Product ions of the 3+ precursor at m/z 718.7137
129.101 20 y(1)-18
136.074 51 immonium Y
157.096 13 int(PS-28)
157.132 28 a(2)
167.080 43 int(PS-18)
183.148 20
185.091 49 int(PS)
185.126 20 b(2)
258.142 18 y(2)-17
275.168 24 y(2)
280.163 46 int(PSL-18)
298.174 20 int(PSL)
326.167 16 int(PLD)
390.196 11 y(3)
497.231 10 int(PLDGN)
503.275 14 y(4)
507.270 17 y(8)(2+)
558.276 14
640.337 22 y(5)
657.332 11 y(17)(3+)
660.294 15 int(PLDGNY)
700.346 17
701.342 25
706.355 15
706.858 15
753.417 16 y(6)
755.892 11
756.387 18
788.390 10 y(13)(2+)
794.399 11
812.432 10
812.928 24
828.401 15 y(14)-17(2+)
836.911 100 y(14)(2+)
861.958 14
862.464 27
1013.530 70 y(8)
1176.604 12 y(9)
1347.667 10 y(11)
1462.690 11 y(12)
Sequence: LAPSLPLDGNYPYLHLDQK (0.99)
Chemical formula: C100H152N24O29
Theoretical neutral mass: 2153.1157 Da
Precursor mass error: +1.7 ppm
Matched intensity: 76%
Neutral mass: 2153.119 Da
Order taken from the database: L1-A2, P3-L5, G9-N10, P12-Y13, Q18-K19

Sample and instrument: The digestion used trypsin. The measurements used Orbitrap Exploris 480 as the mass spectrometer and HCD for fragmentation.